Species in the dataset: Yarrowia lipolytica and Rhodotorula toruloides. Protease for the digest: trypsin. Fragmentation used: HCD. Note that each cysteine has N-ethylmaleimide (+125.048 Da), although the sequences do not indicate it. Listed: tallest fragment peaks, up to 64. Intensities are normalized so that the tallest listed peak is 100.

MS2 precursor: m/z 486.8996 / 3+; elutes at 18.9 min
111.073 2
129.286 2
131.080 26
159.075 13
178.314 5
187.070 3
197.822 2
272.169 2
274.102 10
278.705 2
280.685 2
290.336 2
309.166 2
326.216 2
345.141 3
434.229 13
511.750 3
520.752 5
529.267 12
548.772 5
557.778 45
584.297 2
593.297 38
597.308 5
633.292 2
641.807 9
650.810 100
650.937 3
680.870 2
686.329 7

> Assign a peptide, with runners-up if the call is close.
SADAGW[+3.9949]GGRPGGNPR
Estimated probability: 0.90

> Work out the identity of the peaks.
272.17 (y2), 597.31 (y6), 434.23 (y9(2+)), 529.27 (y10(2+)), 557.78 (y11(2+)), 593.30 (y12(2+)), 650.81 (y13(2+)), 686.33 (y14(2+)), 159.08 (b2), 274.10 (b3), 345.14 (b4), 520.75 (y10-17(2+)), 641.81 (y13-18(2+)), 131.08 (a2), 187.07 (internal AD)

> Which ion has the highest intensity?
m/z 650.810 represents y13(2+), namely the last 13 residues (DAGWGGRPGGNPR), charge 2+.

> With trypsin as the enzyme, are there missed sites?
None were missed.